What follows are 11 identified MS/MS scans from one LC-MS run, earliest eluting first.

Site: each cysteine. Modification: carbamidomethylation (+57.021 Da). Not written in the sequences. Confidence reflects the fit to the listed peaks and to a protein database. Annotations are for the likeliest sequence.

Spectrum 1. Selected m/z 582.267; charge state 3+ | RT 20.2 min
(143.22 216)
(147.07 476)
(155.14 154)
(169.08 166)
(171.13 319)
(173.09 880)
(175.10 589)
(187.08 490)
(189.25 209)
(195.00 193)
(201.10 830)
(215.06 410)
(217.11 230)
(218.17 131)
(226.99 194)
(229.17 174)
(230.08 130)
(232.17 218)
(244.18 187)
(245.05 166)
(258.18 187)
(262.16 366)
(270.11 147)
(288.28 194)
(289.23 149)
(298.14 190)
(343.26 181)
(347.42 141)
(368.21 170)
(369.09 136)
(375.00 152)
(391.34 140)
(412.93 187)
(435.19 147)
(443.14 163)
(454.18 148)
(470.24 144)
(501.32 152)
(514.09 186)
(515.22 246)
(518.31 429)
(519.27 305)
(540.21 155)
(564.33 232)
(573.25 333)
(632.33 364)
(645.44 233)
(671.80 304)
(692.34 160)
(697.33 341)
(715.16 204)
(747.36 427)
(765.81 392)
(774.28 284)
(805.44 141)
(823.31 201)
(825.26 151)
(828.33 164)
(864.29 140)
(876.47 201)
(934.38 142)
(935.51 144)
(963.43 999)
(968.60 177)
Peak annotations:
147.07: y1 +K
515.22: y5
258.18: y5^2+
774.28: y8 +TSA
968.60: y10 +GH
671.80: y14^2+
715.16: y15^2+ +S
765.81: y16^2+ +T
823.31: y17^2+ +D
215.06: b2 +VD
298.14: b3-H2O
187.08: a2
Putative IDs:
1. VDTSSSAEGHTSAPEAAK (99%)
Backbone bonds with an ion: 8 of 17 | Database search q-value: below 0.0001

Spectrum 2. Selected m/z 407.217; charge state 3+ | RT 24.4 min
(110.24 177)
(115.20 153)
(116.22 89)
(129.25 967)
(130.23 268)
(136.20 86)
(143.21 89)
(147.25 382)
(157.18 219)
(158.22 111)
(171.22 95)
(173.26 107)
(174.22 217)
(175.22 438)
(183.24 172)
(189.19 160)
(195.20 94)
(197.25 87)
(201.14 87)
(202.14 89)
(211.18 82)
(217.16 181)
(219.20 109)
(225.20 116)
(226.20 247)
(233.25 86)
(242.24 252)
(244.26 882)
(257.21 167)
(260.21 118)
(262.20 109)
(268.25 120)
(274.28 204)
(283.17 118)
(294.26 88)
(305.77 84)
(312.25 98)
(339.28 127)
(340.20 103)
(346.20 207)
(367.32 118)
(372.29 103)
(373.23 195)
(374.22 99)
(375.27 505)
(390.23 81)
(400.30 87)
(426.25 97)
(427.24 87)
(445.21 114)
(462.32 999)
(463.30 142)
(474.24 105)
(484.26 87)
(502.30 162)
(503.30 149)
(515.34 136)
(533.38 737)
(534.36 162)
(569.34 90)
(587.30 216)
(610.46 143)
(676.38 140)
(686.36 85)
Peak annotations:
147.25: y1 +K
244.26: y2 +P
400.30: y4 +GV
610.46: y6 +PL
202.14: b2 +NS
129.25: y1-H2O
305.77: b6^2+ or y6^2+
110.24: immonium H
Putative IDs:
1. NSPSSHPLGVPK (99%)
Backbone bonds with an ion: 5 of 11 | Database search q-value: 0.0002

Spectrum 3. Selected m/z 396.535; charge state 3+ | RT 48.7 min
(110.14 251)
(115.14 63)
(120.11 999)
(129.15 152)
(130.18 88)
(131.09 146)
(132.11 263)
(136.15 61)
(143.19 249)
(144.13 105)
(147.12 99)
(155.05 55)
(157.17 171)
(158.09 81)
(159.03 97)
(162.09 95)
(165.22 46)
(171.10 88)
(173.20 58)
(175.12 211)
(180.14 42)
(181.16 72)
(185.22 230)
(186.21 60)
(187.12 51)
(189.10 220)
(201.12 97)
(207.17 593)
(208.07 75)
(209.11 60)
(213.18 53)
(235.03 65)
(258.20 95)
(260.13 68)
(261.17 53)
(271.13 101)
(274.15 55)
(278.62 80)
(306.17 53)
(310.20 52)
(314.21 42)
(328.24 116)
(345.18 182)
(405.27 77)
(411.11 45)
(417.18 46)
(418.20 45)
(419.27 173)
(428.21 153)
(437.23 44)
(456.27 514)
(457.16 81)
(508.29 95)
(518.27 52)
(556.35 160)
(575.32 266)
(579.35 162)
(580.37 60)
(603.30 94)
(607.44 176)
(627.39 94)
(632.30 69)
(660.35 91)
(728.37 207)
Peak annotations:
175.12: y1 +R
306.17: y2 +M
419.27: y3 +L
556.35: y4 +H
278.62: y4^2+
627.39: y5 +A
314.21: y5^2+
728.37: y6 +T
235.03: b2 +SF
632.30: b6
157.17: y1-H2O
345.18: b3-H2O
207.17: a2
110.14: immonium H
120.11: immonium F
Putative IDs:
1. SFQPTAHLMR (99%)
Backbone bonds with an ion: 7 of 9 | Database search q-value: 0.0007

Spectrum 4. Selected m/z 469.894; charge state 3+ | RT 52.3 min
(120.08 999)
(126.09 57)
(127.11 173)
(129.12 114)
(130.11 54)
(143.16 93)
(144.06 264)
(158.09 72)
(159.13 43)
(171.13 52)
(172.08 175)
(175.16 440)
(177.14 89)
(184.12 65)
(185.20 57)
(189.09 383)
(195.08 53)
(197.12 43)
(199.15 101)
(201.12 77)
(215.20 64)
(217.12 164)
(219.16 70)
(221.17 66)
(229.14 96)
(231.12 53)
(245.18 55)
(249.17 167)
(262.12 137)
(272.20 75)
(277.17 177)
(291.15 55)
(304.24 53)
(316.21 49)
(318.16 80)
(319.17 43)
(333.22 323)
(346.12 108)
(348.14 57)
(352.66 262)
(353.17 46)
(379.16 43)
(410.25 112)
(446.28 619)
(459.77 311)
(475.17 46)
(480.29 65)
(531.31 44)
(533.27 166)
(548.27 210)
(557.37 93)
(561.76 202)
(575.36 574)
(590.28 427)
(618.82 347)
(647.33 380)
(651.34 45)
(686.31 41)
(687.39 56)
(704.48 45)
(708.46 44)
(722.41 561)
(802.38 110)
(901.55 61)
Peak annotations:
175.16: y1 +R
304.24: y2 +E
548.27: y4 +PF
410.25: y6^2+ +DR
459.77: y7^2+ +V
533.27: y8^2+ +F
561.76: y9^2+ +G
590.28: y10^2+ +G
618.82: y11^2+ +G
647.33: y12^2+ +G
172.08: b3 +GGG
229.14: b4 +G
158.09: y1-NH3
531.31: y4-NH3
687.39: y5-NH3
802.38: y6-NH3
144.06: a3
352.66: b9^2+ or y5^2+
120.08: immonium F
Putative IDs:
1. GGGGGGFVDRPFER (99%)
Backbone bonds with an ion: 10 of 13 | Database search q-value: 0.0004

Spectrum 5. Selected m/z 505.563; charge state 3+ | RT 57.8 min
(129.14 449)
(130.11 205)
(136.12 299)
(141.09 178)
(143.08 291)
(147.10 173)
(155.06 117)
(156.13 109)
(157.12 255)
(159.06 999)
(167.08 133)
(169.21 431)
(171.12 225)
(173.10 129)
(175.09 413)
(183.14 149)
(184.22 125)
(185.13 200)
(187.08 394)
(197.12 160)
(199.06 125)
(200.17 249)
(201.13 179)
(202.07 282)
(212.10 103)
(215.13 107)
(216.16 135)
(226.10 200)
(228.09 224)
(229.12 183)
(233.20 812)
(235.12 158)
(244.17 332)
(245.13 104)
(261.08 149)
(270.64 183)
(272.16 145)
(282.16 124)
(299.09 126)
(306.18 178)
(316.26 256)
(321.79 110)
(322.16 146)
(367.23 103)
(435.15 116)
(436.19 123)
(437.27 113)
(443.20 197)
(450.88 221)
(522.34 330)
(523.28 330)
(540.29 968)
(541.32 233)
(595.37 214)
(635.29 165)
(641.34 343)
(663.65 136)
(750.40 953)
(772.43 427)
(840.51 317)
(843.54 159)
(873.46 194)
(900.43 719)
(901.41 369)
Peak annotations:
175.09: y1 +R
306.18: y2 +M
443.20: y3 +H
540.29: y4 +P
270.64: y4^2+
641.34: y5 +T
772.43: y6 +M
843.54: y7 +A
900.43: y8 +G
450.88: y8^2+
187.08: b2 +DA
157.12: y1-H2O
522.34: y4-H2O
159.06: a2
541.32: y4 13C
901.41: y8 13C
Putative IDs:
1. DASNNLGAMTPHMR (99%)
Backbone bonds with an ion: 9 of 13 | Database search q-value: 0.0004

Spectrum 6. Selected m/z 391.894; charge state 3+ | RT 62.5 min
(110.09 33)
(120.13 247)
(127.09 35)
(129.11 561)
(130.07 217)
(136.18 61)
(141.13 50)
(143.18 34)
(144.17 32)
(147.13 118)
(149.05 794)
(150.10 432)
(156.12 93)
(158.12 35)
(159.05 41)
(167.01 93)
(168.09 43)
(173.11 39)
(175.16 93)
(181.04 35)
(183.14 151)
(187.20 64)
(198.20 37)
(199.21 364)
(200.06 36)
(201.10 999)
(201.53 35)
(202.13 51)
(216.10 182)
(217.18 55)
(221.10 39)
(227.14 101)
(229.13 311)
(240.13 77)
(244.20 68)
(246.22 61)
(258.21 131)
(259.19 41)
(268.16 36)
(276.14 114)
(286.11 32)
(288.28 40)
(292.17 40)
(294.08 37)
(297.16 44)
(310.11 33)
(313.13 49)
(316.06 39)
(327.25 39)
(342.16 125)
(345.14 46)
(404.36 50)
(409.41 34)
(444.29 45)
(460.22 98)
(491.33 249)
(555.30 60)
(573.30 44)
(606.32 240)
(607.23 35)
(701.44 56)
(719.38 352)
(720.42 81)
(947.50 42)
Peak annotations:
147.13: y1 +K
276.14: y2 +E
404.36: y3 +K
491.33: y4 +S
606.32: y5 +D
719.38: y6 +L
947.50: y8 +DI
227.14: b2 +IL
342.16: b3 +D
129.11: y1-H2O
258.21: y2-H2O
199.21: a2
607.23: y5 13C
720.42: y6 13C
Putative IDs:
1. ILDILDSKEK (99%)
Backbone bonds with an ion: 8 of 9 | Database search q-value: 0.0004

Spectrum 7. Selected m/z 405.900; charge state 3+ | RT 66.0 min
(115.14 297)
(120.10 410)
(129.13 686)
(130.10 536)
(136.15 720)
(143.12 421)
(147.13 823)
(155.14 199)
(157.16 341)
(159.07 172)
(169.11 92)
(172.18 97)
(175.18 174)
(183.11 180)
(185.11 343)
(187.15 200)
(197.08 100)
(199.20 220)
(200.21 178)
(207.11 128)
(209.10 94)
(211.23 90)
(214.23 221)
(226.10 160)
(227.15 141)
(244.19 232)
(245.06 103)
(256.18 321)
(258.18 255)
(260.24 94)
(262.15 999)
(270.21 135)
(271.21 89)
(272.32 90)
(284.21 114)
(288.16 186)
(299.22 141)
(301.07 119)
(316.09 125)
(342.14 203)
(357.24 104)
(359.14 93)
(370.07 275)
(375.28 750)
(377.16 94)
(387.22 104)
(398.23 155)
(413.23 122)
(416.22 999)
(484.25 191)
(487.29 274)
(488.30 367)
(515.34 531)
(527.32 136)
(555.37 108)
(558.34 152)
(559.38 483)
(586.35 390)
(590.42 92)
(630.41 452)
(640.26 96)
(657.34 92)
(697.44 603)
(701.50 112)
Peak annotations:
147.13: y1 +K
262.15: y2 +D
375.28: y3 +L
488.30: y4 +L
559.38: y5 +A
630.41: y6 +A
701.50: y7 +A
416.22: b4
515.34: b5 +V
258.18: b5^2+
586.35: b6 +A
657.34: b7 +A
129.13: y1-H2O
244.19: y2-H2O
357.24: y3-H2O
183.11: b2-NH3
284.21: b3-NH3
398.23: b4-H2O
172.18: a2
487.29: a5
Putative IDs:
1. KATDVAAALLDK (99%)
Backbone bonds with an ion: 8 of 11 | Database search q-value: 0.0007

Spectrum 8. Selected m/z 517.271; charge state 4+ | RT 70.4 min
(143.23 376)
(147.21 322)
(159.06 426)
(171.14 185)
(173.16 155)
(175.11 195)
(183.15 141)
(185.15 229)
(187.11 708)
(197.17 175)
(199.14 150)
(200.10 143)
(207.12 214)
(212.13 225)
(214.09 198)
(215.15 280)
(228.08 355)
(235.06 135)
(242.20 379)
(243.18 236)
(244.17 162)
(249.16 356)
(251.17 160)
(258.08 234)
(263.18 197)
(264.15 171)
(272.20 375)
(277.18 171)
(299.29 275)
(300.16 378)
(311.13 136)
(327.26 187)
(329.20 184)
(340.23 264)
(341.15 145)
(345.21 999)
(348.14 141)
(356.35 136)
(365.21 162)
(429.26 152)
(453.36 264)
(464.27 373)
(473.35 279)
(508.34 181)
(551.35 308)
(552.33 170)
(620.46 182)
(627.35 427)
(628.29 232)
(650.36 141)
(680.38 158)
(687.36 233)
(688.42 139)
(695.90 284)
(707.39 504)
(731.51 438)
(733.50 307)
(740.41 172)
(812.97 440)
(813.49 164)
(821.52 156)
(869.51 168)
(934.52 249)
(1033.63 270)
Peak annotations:
147.21: y1 +K
345.21: y3 +PT
173.16: y3^2+
473.35: y4 +K
620.46: y5 +F
733.50: y6 +L
1033.63: y9 +SNV
695.90: y12^2+ +YGH
464.27: y12^3+
731.51: y13^2+ +A
812.97: y14^2+ +Y
869.51: y15^2+ +L
143.23: b2 +AA
329.20: b4 +GE
327.26: y3-H2O
311.13: b4-H2O
508.34: b10-H2O^2+ or y9-H2O^2+
Putative IDs:
1. AAGELYAYGHSNVLFKPTK (99%)
Backbone bonds with an ion: 11 of 18 | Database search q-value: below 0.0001

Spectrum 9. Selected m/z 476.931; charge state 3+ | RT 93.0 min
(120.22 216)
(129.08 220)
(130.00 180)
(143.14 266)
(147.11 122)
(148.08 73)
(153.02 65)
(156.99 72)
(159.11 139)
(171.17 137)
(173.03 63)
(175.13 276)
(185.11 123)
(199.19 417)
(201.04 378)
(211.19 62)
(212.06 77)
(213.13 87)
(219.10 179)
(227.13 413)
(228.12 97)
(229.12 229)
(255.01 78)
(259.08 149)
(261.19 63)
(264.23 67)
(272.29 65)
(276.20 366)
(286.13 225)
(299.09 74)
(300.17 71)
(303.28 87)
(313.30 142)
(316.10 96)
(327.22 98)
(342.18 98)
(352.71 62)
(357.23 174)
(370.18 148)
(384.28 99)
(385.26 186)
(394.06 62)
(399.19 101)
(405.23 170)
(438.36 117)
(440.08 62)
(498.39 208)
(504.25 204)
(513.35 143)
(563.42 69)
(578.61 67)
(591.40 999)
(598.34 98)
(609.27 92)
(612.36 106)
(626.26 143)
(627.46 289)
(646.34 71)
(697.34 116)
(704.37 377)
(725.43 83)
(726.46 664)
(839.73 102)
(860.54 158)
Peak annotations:
175.13: y1 +R
276.20: y2 +T
405.23: y3 +E
504.25: y4 +V
591.40: y5 +S
704.37: y6 +I
352.71: y6^2+
860.54: y8 +GV
171.17: b2 +LG
438.36: b5 +GIP
626.26: b7 +MG
725.43: b8 +V
153.02: b2-H2O
143.14: a2
Putative IDs:
1. LGGIPMGVISVETR (99%)
Backbone bonds with an ion: 10 of 13 | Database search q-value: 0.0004

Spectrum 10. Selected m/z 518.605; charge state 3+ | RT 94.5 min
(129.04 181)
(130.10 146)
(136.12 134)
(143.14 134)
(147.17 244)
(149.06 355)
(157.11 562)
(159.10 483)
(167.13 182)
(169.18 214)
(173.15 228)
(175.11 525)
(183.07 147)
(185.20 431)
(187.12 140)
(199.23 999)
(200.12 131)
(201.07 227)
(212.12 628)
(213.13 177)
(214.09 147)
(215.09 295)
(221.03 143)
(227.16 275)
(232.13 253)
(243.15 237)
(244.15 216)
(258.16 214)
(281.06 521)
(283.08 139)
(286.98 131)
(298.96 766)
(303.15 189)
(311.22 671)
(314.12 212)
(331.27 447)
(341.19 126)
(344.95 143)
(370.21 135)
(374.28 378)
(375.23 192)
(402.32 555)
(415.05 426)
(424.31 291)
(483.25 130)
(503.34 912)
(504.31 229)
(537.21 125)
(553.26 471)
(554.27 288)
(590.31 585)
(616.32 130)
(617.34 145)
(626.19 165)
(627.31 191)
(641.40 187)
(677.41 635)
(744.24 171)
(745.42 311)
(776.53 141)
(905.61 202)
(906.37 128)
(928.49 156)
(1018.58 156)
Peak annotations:
175.11: y1 +R
232.13: y2 +G
303.15: y3 +A
374.28: y4 +A
503.34: y5 +E
616.32: y6 +L
744.24: y8 +GA
928.49: y10 +LA
157.11: y1-H2O
215.09: y2-NH3
626.19: b6 or b13^2+
504.31: y5 13C
Putative IDs:
1. LPSAPCLAGALEAAGR (98%)
Backbone bonds with an ion: 8 of 15 | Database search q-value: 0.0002

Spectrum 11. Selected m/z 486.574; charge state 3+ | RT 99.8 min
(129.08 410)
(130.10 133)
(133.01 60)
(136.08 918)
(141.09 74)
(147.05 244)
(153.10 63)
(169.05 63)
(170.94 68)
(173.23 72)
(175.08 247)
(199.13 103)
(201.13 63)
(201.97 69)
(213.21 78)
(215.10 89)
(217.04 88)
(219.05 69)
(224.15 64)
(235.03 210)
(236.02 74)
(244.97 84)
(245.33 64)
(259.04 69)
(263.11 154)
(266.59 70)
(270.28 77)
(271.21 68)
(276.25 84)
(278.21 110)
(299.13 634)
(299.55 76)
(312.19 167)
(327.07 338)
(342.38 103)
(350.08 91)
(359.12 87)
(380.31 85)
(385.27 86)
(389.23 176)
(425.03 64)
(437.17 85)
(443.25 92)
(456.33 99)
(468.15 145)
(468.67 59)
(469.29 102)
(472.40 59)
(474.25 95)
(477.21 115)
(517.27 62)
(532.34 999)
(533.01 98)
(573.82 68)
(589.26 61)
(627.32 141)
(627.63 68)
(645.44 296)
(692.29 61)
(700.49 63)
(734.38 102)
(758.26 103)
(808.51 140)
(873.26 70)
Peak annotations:
147.05: y1 +K
278.21: y2 +M
213.21: y3^2+ +F
627.32: y5 +DS
758.26: y6 +M
873.26: y7 +D
437.17: y7^2+
276.25: b2 +FK
389.23: b3 +I
700.49: b6 +PVD
517.27: b9^2+ +MDS
129.08: y1-H2O
259.04: b2-NH3
Putative IDs:
1. FKIPVDMDSFMK (99%)
Backbone bonds with an ion: 8 of 11 | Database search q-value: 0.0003

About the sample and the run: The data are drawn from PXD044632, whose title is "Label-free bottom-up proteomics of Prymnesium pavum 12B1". Source organism: Prymnesium parvum. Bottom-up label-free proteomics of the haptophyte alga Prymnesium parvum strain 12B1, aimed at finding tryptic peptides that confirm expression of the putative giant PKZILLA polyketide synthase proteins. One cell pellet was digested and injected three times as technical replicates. Experimental condition: strain: 12B1; material: lyophilized cell pellet; extract: tryptic peptides (urea/SDS lysate). Protein digestion was performed with trypsin. MS instrument: Orbitrap Fusion | fragmentation: HCD. Fragment m/z values are accurate only to about 0.5.